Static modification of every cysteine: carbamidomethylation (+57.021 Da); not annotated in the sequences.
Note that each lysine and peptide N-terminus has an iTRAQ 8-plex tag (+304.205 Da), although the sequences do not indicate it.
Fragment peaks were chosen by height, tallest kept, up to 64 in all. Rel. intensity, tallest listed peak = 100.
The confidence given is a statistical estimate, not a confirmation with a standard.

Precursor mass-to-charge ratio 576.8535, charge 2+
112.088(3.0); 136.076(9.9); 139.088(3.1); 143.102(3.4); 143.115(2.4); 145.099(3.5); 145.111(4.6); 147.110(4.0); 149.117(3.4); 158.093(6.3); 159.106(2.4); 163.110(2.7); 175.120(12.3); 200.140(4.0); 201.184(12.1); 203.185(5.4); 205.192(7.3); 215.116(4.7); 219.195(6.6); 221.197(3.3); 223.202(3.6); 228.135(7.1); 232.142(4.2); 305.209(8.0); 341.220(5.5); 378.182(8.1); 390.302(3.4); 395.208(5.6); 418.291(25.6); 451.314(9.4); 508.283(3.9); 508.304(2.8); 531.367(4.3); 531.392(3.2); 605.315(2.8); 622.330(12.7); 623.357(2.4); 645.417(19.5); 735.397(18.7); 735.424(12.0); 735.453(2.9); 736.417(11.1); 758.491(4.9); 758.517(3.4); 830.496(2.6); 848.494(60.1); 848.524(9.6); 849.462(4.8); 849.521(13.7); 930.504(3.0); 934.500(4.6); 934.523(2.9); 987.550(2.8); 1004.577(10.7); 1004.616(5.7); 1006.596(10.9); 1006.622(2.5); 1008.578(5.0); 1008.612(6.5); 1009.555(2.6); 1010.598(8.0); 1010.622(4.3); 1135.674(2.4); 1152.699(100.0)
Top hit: LLNIYGR (confidence 0.99)
Molecular formula: C46[13C]7H89N14[15N]O13
Precursor error: -3.9 ppm
Taxon: Felis catus
Order not shown by the fragments: none
Peak assignments: 112.088 = R-17 immonium; 136.076 = Y immonium; 158.093 = y(1)-17; 175.120 = y(1); 215.116 = y(2)-17; 232.142 = y(2); 341.220 = int(LNI); 378.182 = y(3)-17; 390.302 = a(1); 395.208 = y(3); 418.291 = b(1); 508.283 = y(4); 531.392 = b(2); 605.315 = y(5)-17; 622.330 = y(5); 645.417 = b(3); 735.424 = y(6); 758.517 = b(4)

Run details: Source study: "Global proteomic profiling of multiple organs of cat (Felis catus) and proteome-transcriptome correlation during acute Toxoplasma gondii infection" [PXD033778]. The origin of the sample is Felis catus. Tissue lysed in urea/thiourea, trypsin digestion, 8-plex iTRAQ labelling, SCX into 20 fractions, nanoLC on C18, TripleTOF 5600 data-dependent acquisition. Conditions of this sample: time: 7 days post-infection. Digestion enzyme: trypsin. Mass spectrometer: TripleTOF 5600.